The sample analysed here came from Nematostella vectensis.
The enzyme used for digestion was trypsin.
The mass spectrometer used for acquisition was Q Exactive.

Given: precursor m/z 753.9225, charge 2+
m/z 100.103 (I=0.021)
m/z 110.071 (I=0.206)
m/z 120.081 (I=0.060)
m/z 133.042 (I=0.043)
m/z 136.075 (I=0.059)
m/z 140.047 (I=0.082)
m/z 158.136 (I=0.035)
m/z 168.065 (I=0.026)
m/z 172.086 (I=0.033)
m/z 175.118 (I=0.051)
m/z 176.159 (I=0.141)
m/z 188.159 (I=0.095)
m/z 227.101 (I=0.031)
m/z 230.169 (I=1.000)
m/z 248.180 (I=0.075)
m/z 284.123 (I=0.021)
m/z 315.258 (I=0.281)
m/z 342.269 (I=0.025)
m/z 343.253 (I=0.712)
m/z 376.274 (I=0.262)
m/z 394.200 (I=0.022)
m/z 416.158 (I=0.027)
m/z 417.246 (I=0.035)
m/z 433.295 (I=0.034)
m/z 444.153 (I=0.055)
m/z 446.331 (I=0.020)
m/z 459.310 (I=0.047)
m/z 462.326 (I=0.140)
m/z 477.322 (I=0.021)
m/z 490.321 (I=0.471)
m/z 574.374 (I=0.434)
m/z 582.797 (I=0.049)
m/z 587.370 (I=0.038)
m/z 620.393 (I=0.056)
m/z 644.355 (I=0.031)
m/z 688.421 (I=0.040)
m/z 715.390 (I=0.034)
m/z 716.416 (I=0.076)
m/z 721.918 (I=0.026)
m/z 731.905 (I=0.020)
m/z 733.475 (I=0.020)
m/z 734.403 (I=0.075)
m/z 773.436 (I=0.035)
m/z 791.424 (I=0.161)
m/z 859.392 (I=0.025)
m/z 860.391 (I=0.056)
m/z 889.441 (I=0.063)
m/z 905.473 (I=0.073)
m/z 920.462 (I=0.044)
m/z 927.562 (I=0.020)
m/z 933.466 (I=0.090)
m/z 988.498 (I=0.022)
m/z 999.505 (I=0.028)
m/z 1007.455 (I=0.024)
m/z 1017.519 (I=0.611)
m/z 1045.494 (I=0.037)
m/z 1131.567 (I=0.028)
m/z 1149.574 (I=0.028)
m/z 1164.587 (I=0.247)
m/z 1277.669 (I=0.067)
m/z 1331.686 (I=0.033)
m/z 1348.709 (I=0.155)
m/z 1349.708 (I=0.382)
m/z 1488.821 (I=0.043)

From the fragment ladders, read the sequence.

With m/z 753.9225 and charge 2+, the precursor has a neutral mass of 1505.830 Da.

y ions: C-terminus first, starting mass water plus a proton (19.018):
y1 376.274: +357.256 = K(+229.16)
y2 477.322: +101.048 = T
y3 574.374: +97.052 = P
y4 734.403: +160.029 = C(+57.02)
y5 791.424: +57.021 = G
y6 920.462: +129.038 = E
y7 1017.519: +97.057 = P
y8 1164.587: +147.068 = F
From the final y ion to the whole peptide (MH+): 342.25 = L/I with the terminal +229.16

In the b series, reading runs from the N-terminus and begins at a proton (1.007):
b1 343.253: +342.246 = L/I with the terminal +229.16
b2 490.321: +147.068 = F
b3 587.370: +97.049 = P
b4 716.416: +129.046 = E
b5 773.436: +57.020 = G
b6 933.466: +160.030 = C(+57.02)
b8 1131.567: +198.101 = a gap, perhaps P + T
Remaining mass between the last b ion and MH+ - H2O: 357.26 = K(+229.16)

[+229.1629]-LFPEGC[+57.0215]PTK[+229.1629] is the matched peptide, and its calculated mass is 1505.832 Da. The steps do not tell L from I, so the letters chosen there are not shown by the ladders.

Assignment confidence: secure, 99%
Assigned peaks: 230.169 tag ion, 343.253 b1, 1017.519 y7, 490.321 b2, 574.374 y3, 315.258 a1, 376.274 y1, 1164.587 y8, 791.424 y5, 462.326 a2, 933.466 b6, 716.416 b4, 734.403 y4, 905.473 a6, 120.081 immonium F, 444.153 internal-PEGC[+57.0215], 582.797 y8++, 459.310 y2-H2O, 920.462 y6, 133.042 immonium C(cam), 688.421 a4, 587.370 b3, 773.436 b5, 227.101 internal-PE, 1131.567 b8, 999.505 y7-H2O, 416.158 internal-GC[+57.0215]PT, 284.123 internal-PEG, 477.322 y2